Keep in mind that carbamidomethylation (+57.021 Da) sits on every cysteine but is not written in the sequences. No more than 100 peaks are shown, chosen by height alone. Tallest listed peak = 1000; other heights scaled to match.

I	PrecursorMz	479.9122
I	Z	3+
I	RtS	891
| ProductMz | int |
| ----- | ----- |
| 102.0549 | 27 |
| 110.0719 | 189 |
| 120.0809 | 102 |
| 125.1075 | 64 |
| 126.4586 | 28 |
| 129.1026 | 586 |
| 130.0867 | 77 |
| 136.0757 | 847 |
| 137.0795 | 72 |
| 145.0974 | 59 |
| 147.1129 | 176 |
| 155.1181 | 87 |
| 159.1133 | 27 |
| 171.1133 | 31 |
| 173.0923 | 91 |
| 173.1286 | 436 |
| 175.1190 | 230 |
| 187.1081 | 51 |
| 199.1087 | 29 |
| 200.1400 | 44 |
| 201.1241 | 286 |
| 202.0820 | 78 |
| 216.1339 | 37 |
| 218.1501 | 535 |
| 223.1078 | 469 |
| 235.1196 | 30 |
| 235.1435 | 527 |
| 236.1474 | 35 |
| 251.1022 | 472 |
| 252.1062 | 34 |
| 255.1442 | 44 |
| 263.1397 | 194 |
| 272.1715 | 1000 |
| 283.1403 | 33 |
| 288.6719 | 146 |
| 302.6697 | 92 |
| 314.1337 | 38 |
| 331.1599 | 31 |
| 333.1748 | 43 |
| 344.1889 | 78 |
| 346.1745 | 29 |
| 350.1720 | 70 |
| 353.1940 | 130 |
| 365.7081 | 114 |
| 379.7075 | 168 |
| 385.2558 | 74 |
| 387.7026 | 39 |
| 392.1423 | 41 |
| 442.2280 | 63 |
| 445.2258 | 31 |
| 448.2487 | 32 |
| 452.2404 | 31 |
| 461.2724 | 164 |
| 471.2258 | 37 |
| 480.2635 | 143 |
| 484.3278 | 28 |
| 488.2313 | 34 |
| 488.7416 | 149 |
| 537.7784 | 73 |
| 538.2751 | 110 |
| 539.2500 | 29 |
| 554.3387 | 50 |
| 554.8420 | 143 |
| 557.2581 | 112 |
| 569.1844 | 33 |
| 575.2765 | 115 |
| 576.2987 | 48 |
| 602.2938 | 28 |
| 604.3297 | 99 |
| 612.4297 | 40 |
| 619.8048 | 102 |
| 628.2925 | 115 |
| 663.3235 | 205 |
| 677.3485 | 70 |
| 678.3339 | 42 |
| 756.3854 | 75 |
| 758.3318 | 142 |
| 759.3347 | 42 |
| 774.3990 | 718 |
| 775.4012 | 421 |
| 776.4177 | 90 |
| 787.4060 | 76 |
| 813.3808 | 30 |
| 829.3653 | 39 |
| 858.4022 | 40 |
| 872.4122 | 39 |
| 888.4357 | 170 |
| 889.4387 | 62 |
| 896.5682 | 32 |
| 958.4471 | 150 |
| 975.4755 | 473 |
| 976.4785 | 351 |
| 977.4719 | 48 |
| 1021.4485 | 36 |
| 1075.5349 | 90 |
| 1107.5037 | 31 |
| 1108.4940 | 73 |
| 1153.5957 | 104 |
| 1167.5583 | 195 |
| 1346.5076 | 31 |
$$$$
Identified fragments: [(147.1129, "y1+"), (218.1501, "y2+"), (333.1748, "y3+"), (461.2724, "y4+"), (576.2987, "y5+"), (677.3485, "y6+"), (774.3990, "y7+"), (387.7026, "y7++"), (888.4357, "y8+"), (975.4755, "y9+"), (537.7784, "y10++"), (201.1241, "b2+"), (129.1026, "y1-H2O+"), (130.0867, "y1-NH3+"), (200.1400, "y2-H2O+"), (756.3854, "y7-H2O+"), (958.4471, "y9-NH3+"), (346.1745, "b3-H2O+"), (173.1286, "a2+"), (314.1337, "internal-PTD"), (350.1720, "internal-SYV"), (442.2280, "internal-PTDK"), (557.2581, "internal-PTDKN(deam)"), (628.2925, "internal-PTDKN(deam)A"), (136.0757, "imm. Y"), (137.0795, "imm. Y M+1"), (775.4012, "y7+ M+1"), (889.4387, "y8+ M+1"), (976.4785, "y9+ M+1")]
Peptide call: LSYVSNPTDKN(deam)AK
Reliability: 0.99
Runners-up: none
Theoretical neutral mass: 1436.7147 Da
Precursor mass error: +0.0 ppm
Matched intensity: 46%
Bonds covered: 11 of 12
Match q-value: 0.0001
Protein: alpha-glucosidase (SMACR_05780, A0A8S8ZEP9)
Position in protein: 458-470

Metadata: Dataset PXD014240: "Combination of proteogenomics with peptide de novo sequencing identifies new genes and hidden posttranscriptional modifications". Organism of origin: Sordaria macrospora. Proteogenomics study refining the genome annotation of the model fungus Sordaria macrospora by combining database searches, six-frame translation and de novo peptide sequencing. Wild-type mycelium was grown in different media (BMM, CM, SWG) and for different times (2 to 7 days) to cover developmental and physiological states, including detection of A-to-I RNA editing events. Protease used: trypsin.